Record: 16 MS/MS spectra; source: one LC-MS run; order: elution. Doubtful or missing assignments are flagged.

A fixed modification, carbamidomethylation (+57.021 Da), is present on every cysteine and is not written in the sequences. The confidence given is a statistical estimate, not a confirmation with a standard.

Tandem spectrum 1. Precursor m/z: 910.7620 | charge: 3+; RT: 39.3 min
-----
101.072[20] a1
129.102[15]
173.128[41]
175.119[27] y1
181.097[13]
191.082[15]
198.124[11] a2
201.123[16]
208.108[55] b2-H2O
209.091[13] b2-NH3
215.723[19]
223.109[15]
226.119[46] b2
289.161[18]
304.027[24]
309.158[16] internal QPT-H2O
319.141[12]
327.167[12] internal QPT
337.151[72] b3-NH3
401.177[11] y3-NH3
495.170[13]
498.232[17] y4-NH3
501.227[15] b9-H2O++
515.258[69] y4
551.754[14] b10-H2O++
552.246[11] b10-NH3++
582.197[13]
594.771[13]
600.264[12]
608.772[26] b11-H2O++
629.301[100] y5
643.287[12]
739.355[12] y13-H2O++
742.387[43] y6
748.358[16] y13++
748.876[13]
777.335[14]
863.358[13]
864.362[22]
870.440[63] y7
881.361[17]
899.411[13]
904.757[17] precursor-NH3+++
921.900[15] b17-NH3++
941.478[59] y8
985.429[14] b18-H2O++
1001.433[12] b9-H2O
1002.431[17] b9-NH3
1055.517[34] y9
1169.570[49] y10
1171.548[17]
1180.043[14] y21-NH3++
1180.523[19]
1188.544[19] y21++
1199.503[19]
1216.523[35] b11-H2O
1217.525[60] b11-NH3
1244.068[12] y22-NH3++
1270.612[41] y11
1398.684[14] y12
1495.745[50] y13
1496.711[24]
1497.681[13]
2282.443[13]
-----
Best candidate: QPQPTQDSHTNPQTNNAQINPNER picked at isotope +1 (very strong)

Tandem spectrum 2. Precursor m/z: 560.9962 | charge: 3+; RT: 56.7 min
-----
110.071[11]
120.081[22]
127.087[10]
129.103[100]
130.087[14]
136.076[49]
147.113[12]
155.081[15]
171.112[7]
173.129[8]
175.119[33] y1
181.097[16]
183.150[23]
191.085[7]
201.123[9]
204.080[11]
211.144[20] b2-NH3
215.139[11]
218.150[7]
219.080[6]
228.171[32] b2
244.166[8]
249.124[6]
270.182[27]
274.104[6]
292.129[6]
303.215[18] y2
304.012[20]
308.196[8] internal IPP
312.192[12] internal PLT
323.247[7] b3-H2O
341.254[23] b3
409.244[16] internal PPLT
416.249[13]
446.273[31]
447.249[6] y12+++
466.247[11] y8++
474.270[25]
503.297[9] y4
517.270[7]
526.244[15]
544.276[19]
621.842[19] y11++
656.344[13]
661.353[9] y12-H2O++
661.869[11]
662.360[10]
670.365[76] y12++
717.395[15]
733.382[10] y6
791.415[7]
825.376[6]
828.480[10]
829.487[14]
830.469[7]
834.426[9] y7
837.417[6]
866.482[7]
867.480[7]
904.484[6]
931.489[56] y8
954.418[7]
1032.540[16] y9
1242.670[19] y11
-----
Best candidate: VKIPPLTPTTEAEKR picked at isotope +1 (very strong)

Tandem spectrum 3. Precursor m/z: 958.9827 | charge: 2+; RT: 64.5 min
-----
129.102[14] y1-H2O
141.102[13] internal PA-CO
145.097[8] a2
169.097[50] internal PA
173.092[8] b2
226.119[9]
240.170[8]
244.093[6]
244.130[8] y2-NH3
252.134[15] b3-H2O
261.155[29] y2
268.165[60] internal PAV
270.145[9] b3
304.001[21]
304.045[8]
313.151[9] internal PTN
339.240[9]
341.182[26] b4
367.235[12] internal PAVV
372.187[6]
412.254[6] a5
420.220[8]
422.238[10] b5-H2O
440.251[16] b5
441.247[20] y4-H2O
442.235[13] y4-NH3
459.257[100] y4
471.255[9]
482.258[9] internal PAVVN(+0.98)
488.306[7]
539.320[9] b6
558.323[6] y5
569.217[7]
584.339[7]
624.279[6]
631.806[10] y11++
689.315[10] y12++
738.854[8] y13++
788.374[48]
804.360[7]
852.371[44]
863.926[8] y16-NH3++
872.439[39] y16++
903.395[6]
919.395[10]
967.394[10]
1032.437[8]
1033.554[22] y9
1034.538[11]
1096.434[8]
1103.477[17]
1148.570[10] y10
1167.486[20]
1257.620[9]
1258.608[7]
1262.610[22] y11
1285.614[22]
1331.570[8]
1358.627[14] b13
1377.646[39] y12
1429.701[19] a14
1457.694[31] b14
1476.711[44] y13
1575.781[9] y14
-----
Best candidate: ATPAVVN(+0.98)NDGRDFVPTNK picked at isotope +1 (strong)

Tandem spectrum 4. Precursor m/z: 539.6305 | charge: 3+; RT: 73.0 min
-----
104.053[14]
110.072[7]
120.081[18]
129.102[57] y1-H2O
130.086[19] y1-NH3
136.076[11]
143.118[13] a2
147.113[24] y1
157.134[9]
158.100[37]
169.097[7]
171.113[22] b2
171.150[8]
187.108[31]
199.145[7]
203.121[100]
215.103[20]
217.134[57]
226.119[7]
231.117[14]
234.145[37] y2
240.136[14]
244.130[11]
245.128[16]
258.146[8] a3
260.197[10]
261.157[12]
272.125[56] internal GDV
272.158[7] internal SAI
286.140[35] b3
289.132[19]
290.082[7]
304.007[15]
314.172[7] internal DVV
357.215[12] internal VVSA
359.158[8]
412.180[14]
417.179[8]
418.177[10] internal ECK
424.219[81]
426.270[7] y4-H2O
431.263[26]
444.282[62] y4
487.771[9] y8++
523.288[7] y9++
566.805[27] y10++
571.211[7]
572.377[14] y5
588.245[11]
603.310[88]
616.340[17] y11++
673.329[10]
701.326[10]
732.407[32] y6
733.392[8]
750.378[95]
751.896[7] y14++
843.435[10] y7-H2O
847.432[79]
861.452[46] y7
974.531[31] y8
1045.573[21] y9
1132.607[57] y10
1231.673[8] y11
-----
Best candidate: IGDVVSAIECKPISK picked at isotope +1 (very strong)

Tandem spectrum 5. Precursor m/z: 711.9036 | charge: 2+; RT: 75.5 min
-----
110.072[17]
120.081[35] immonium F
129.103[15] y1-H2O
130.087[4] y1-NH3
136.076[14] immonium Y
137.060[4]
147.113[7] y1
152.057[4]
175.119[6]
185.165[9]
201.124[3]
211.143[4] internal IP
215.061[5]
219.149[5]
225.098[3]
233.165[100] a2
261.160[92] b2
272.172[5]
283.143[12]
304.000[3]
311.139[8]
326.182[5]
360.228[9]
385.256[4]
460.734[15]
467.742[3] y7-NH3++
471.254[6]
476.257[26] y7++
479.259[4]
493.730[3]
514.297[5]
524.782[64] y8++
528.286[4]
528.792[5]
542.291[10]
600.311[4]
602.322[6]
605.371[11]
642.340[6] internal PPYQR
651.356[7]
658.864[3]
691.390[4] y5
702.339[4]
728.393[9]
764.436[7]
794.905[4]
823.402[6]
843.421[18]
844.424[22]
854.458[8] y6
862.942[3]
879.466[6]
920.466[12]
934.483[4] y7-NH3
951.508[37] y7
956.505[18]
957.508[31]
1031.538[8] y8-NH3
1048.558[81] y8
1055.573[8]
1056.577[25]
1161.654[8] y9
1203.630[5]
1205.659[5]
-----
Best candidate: FIIPPYQRPYK picked at isotope +1 (very strong)

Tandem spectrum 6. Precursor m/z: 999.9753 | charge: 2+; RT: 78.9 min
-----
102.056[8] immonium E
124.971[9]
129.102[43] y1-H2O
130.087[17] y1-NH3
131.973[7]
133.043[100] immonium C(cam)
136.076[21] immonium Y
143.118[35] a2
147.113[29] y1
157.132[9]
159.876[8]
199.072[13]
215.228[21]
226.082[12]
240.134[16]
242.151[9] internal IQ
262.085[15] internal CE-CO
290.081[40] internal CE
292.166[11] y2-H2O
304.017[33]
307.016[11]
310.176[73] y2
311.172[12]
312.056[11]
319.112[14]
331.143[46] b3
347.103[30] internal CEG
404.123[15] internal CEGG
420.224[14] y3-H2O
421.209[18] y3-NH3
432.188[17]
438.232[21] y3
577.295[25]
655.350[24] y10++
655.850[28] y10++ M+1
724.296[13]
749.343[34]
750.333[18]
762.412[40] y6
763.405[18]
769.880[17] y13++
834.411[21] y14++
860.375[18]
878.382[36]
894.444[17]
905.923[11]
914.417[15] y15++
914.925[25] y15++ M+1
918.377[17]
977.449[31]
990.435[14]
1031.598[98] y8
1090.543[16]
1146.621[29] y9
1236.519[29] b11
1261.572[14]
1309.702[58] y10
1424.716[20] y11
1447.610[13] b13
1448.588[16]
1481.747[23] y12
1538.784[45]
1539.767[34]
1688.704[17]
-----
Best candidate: GLCEGGN(+0.98)YDLRPNIQYK picked at isotope +1 (strong)

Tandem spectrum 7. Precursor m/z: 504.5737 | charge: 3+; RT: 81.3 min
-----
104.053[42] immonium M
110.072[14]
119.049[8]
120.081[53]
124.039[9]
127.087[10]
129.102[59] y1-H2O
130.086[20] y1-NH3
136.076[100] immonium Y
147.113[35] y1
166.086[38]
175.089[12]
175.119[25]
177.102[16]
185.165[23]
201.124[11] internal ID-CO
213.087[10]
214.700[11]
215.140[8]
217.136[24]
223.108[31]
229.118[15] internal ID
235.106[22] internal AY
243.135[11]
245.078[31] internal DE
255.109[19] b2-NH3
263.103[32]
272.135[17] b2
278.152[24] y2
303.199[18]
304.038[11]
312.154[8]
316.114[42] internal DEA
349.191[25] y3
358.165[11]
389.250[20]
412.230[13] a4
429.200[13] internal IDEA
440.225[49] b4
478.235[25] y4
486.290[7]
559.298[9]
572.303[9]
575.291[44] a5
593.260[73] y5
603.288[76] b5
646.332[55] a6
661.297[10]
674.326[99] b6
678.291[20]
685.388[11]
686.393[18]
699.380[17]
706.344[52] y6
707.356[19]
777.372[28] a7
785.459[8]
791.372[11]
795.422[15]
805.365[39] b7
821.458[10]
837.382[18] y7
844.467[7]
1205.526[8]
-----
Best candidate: DRPAYAMIDEAMK picked at isotope +1 (very strong)

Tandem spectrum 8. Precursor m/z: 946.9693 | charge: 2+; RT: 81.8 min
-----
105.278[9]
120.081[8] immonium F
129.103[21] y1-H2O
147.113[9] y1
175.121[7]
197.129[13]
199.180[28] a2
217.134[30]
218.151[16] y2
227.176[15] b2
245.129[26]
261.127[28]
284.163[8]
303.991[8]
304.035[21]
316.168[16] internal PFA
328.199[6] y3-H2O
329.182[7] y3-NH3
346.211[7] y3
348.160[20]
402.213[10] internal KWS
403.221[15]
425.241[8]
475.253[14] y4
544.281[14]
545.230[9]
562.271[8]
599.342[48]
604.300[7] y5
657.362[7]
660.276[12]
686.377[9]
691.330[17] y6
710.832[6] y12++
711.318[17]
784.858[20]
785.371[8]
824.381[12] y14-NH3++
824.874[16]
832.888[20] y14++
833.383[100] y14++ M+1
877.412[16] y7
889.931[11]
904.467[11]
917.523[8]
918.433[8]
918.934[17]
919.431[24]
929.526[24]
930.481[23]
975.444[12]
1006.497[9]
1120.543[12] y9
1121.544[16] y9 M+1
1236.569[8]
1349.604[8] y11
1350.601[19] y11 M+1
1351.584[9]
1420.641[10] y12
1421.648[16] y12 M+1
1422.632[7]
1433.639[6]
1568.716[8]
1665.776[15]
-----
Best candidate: ILPFANDDKWSEEQAK picked at isotope +2 (very strong)

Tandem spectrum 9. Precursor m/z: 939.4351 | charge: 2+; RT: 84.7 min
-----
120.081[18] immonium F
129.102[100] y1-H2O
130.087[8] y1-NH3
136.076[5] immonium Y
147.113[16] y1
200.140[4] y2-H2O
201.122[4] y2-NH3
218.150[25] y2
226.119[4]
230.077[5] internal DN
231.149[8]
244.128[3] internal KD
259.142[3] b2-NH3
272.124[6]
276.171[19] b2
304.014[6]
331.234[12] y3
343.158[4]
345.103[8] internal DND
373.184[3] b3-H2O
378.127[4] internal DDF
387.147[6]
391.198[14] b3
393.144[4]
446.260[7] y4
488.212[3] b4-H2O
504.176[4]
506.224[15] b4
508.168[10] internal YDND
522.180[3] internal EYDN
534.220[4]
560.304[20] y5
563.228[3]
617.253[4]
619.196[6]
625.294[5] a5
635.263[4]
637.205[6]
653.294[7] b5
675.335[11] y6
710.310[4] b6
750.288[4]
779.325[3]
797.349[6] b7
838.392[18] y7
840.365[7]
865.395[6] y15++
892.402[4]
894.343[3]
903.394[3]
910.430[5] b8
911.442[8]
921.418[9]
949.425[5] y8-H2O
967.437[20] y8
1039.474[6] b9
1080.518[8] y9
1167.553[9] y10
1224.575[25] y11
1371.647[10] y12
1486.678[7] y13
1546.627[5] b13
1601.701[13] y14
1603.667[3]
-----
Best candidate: FKDDFGSIEYDNDIAK picked at isotope +1 (very strong)

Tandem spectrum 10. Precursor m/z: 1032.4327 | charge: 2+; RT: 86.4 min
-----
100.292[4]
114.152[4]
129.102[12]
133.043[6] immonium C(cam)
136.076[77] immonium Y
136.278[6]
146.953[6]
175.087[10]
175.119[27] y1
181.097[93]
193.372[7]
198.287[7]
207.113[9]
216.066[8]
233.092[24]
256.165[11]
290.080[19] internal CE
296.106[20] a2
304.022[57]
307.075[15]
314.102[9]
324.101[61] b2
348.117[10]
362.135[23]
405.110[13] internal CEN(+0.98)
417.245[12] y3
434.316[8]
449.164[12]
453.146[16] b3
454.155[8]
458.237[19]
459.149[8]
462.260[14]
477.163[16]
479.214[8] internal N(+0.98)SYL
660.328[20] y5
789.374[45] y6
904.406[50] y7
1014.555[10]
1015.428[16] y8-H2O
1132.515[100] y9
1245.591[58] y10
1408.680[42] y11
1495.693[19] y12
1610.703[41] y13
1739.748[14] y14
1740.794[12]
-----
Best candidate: YCEN(+0.98)SYLVEDENELER picked at isotope +1 (strong)

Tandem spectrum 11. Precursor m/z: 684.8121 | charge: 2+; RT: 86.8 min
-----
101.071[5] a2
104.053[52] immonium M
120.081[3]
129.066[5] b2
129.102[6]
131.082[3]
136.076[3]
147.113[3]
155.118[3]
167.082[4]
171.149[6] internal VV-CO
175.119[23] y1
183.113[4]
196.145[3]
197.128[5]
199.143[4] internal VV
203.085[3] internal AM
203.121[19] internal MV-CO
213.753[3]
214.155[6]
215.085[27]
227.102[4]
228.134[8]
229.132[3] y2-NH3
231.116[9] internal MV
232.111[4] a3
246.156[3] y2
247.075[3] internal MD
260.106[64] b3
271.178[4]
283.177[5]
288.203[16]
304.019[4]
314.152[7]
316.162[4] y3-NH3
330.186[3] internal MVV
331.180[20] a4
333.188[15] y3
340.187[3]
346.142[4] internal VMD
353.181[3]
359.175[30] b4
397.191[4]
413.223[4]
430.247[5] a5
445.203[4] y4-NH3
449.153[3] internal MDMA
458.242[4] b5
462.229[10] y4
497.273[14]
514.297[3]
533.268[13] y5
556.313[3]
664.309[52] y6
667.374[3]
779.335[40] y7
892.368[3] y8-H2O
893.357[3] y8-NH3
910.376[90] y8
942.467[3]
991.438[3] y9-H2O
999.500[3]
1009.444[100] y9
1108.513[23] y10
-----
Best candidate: GAMVVMDMAESAR picked at isotope +1 (very strong)

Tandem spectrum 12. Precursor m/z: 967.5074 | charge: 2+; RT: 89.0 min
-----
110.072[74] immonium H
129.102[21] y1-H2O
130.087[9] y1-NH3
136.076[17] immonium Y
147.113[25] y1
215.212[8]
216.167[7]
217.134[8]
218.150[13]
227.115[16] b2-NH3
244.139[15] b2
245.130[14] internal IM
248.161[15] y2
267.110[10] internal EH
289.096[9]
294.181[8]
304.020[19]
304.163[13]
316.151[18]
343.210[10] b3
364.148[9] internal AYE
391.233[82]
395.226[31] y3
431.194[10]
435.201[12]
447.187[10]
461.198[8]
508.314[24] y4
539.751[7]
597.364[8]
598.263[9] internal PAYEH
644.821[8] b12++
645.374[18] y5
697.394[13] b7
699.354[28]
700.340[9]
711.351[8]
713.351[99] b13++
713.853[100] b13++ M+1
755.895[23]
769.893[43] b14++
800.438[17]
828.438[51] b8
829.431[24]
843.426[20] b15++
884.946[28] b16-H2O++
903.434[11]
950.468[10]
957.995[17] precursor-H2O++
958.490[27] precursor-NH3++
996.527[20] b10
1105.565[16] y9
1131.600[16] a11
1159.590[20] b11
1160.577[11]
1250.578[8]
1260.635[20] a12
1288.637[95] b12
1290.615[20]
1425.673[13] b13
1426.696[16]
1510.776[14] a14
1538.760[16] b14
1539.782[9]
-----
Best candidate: SRVPGSIMPAYEHLFTK picked at isotope +1 (very strong)

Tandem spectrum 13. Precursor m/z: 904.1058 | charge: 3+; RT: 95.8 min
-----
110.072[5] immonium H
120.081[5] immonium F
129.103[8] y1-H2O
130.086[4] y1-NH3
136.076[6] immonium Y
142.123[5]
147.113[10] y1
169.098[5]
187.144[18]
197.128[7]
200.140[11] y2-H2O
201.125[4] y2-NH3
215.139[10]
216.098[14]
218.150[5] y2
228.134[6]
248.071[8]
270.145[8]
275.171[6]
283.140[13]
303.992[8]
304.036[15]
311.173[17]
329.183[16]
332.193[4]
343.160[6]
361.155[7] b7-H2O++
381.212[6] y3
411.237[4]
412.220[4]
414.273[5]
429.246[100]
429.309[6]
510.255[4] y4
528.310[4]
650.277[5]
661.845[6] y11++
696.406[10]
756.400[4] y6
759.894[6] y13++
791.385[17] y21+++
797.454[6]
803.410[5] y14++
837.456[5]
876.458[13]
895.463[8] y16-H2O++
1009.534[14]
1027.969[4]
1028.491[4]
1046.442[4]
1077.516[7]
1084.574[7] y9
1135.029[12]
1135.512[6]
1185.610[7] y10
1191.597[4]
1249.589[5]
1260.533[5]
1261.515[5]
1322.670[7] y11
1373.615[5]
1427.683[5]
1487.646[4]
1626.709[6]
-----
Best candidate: HAQ(+0.98)GAICYTTSPVHTIQSFVEYAK picked at isotope +1 (moderate); else HAQGAICYTTSPVHTIQSFVEYAK picked at isotope +2 (very weak)

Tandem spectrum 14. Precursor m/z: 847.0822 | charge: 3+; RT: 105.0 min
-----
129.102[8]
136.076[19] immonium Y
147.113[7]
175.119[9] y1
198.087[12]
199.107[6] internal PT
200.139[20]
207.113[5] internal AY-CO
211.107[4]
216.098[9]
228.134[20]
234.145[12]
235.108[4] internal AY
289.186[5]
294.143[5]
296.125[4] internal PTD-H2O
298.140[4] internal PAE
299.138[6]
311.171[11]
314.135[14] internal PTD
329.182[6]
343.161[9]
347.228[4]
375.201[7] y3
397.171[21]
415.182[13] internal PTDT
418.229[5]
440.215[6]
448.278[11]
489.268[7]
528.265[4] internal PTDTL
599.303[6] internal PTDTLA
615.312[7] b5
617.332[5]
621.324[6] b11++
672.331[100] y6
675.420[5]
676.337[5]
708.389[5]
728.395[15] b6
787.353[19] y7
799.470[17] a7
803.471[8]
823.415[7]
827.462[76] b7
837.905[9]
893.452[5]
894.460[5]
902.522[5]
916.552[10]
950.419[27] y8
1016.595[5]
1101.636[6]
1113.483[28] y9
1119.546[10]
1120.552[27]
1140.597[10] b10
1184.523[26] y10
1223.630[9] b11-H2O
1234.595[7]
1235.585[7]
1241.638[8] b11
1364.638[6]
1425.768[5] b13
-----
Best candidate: LRN(+0.98)TELVPTDTLAYYDPAEAER picked at isotope +1 (strong)

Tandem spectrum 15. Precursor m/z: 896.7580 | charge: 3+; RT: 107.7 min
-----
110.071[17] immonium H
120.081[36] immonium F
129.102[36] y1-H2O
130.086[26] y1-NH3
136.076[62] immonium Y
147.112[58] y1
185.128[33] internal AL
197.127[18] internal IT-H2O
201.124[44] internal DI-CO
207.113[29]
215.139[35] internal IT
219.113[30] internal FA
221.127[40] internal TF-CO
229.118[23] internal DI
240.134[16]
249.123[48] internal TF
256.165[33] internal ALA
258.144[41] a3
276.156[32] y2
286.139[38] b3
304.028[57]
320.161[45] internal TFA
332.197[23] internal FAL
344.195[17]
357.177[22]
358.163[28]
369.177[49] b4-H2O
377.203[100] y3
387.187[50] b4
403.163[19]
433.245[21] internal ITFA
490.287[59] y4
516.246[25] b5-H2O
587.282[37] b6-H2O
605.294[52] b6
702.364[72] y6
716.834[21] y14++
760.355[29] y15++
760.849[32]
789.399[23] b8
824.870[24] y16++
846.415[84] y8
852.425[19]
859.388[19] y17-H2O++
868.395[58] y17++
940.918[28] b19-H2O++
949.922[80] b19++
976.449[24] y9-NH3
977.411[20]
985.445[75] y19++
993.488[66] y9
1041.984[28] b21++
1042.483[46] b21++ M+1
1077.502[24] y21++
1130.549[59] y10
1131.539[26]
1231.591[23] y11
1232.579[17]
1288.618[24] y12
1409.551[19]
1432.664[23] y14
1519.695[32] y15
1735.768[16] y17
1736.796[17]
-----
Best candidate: GDITFALAYSESGSGTHFGSPDITEK picked at isotope +1 (very strong)

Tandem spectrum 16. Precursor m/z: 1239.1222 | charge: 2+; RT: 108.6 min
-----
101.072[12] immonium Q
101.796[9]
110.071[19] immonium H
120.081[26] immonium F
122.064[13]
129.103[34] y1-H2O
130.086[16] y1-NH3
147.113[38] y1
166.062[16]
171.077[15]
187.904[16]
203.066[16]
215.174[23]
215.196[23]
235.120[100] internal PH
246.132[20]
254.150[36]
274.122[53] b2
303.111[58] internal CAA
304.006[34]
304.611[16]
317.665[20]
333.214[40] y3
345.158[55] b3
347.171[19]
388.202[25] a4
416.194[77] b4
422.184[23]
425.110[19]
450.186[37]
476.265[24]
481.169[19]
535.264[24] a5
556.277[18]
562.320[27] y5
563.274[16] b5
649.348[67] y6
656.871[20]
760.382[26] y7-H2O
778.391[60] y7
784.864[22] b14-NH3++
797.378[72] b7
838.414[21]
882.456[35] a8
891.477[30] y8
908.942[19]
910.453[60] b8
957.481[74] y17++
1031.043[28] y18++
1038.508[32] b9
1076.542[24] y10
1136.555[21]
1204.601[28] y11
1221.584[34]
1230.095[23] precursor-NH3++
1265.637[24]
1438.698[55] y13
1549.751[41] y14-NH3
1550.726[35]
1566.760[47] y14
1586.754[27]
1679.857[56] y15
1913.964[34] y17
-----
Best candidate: LCAAFPHIQSFQNALESTQSVK picked at isotope +1 (very strong)

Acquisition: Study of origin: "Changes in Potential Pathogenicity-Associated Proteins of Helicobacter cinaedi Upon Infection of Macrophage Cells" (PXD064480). Sample origin: Helicobacter cinaedi CCUG 18818 = ATCC BAA-847. Recorded for this sample: strain: ATCC BAA-847. Digestion: trypsin. Spectra were acquired on Q Exactive HF.